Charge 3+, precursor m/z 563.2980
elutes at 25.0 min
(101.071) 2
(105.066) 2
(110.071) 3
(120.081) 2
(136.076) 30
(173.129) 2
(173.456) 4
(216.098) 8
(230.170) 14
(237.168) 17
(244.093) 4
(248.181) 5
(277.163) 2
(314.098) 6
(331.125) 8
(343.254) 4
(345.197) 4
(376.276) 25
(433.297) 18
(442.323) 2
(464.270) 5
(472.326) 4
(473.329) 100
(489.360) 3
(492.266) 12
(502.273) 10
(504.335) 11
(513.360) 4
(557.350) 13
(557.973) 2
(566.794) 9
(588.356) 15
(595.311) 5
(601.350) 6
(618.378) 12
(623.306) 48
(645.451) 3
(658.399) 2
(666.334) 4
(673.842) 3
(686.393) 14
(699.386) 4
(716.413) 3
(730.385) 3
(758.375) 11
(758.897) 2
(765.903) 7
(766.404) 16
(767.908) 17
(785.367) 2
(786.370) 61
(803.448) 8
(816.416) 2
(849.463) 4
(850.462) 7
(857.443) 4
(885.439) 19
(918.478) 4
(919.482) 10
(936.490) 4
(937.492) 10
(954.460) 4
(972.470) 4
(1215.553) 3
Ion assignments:
473.329  y2
786.370  b4
623.306  b3
136.076  imm. Y
376.276  y1
885.439  b5
237.168  y2^2
588.356  y3
230.170  whole tag
492.266  b2
758.375  a4
803.448  y5
331.125  int(SQD)
216.098  int(SQ)
595.311  a3
464.270  a2
699.386  y4-17
972.470  b6
857.443  a5
345.197  b1
954.460  b6-18
244.093  int(QD)
716.413  y4
1215.553  b8
101.071  imm. Q
120.081  imm. F
Proposed sequence: [TMT6plex]-DFMYVSQDPK[TMT6plex]
Assignment confidence: 0.99
Modified residues: a TMT 6/10/11-plex tag on the N-terminus and a TMT 6/10/11-plex tag on K10 | Mass error: +1.7 ppm | Matched intensity: 64% | Organism: Homo sapiens | Neutral mass: 1686.872 Da

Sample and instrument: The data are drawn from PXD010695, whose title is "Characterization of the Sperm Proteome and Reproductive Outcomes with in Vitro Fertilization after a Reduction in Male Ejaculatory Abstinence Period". organism=Homo sapiens. The protease used was trypsin. The instrument in this experiment was Orbitrap Fusion; ions were fragmented by HCD.